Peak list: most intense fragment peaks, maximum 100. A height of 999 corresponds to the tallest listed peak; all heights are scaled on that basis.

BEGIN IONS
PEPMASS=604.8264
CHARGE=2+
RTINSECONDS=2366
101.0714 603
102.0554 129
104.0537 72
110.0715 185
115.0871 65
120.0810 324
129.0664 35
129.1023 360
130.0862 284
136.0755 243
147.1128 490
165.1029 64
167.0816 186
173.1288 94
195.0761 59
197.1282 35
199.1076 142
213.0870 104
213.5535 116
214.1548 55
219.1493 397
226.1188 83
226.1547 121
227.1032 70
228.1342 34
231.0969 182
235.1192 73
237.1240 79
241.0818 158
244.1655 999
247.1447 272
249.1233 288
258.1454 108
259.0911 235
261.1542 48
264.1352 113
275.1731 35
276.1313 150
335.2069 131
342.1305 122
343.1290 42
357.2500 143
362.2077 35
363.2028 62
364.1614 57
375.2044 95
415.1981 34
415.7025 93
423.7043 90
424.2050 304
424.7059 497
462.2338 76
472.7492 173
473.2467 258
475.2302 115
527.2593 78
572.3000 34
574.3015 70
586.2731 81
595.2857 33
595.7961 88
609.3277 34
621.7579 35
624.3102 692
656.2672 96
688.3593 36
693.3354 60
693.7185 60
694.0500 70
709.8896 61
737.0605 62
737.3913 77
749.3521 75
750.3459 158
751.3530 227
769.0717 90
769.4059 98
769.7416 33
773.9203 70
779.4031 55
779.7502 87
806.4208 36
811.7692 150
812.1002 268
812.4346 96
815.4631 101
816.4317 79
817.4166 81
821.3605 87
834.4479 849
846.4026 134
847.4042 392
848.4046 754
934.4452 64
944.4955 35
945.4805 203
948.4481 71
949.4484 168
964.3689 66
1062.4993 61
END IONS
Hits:
#1 VFQPLPHENK (very strong, 99%)
Modifications: none
Elemental formula: C56H85N15O15
Monoisotopic mass: 1207.6350 Da
Matched intensity: 37%
Bonds covered: 7 of 9
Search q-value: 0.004
Organism: Mus musculus
Stretches of unproven order: V1-F2, H7-E8
Identified fragments:
101.0714: imm. Q
102.0554: imm. E
110.0715: imm. H
120.0810: imm. F
129.1023: y1-H2O
130.0862: y1-NH3
147.1128: y1
219.1493: a2
247.1447: b2
261.1542: y2
364.1614: internal PHE
375.2044: b3
472.7492: y8-H2O++
473.2467: y8-NH3++
527.2593: y4
574.3015: internal PLPHE
624.3102: y5
737.3913: y6
816.4317: y7-H2O
817.4166: y7-NH3
834.4479: y7
944.4955: y8-H2O
945.4805: y8-NH3

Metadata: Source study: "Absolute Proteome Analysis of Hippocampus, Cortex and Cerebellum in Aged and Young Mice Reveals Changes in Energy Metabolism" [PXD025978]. The specimen is from Mus musculus. Experimental condition: strain: C57BL/10J; extract: SDS lysate, MED FASP LysC and trypsin digest. enzyme=trypsin. The mass spectrometer used was Q Exactive HF, with HCD as the fragmentation method.